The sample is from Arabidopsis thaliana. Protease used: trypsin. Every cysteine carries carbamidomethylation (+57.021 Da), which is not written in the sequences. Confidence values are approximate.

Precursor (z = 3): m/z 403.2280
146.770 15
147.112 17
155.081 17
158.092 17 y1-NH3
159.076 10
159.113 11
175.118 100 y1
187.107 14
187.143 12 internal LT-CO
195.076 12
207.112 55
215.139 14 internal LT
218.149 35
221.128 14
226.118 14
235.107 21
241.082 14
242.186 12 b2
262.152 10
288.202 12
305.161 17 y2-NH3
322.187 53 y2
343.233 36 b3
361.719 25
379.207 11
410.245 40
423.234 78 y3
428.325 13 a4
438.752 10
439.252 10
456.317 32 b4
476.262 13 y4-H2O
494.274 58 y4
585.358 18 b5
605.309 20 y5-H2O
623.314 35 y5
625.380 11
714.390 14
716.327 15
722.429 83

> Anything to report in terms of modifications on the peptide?
Nope.

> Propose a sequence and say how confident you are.
KLTIEEATFR
Certainty: very high, 99%

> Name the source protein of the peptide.
Calcium-binding EF hand family protein (AN1_LOCUS2300, A0A654ECX6), residues 707 to 716; it is shared, with other genes numbering 3.

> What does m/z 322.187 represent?
The peak at m/z 322.187 comes from y2, that is, the last 2 residues (FR), charge 1+.